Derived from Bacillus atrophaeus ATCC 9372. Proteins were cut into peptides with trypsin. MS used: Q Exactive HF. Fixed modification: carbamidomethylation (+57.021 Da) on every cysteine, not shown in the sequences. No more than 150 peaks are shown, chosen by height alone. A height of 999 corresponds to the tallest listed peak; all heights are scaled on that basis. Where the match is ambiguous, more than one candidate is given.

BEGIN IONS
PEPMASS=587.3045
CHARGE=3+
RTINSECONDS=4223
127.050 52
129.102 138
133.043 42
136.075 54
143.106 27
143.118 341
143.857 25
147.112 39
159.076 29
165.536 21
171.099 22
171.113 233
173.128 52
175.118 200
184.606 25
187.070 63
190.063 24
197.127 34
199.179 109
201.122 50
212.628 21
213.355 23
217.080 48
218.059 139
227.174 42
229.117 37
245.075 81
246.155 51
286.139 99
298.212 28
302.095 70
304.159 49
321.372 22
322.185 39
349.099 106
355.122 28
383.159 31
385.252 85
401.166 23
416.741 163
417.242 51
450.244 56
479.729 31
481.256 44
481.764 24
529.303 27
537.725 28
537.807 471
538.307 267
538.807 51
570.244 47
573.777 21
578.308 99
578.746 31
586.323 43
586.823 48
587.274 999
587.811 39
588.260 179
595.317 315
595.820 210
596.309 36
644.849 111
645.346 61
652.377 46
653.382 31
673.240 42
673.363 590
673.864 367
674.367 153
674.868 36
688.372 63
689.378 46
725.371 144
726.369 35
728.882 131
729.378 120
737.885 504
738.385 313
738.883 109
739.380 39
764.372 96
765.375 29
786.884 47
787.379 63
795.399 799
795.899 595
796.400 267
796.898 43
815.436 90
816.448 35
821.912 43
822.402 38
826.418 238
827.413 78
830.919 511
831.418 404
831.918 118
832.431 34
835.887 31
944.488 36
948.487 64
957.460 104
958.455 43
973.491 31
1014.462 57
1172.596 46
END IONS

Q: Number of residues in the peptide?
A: Number of residues: 16.

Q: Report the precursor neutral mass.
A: 1758.892 Da, calculated as (m/z − 1.00728) × 3.

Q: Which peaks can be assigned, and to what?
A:
136.08	imm(Y)
143.12	a2
159.08	internal AD-28
171.11	b2
175.12	y1
187.07	internal AD
201.12	internal DL-28
217.08	internal DE-28
229.12	internal DL
245.08	internal DE
286.14	b3
302.10	internal DEG
385.25	y3
401.17	internal DEGV
416.74	y7^2
417.24	y7^2 isotope
481.26	y8^2
537.81	y9^2
538.31	y9^2 isotope
538.81	y9^2 2nd isotope
595.32	y10^2
595.82	y10^2 isotope
644.85	y11^2
645.35	y11^2 isotope
652.38	y6-17
653.38	y6-17 isotope
673.36	y12^2
673.86	y12^2 isotope
674.37	y12^2 2nd isotope
674.87	y12^2 3rd isotope
728.88	y13-18^2
729.38	y13-18^2 isotope
737.89	y13^2
738.39	y13^2 isotope
738.88	y13^2 2nd isotope
739.38	y13^2 3rd isotope
786.88	y14-17^2
787.38	y14-17^2 isotope
795.40	y14^2
795.90	y14^2 isotope
796.40	y14^2 2nd isotope
796.90	y14^2 3rd isotope
821.91	y15-18^2
822.40	y15-17^2
830.92	y15^2
831.42	y15^2 isotope
831.92	y15^2 2nd isotope
944.49	y8-17
1172.60	y10-17

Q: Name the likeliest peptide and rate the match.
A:
* VADEGVDLEYGARPLR | 0.99

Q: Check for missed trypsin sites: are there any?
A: Zero missed sites.

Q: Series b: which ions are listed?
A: b2 and b3.

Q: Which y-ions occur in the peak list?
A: y1, y3, y7, y8, y9, y10, y11, y12, y13, y14 and y15.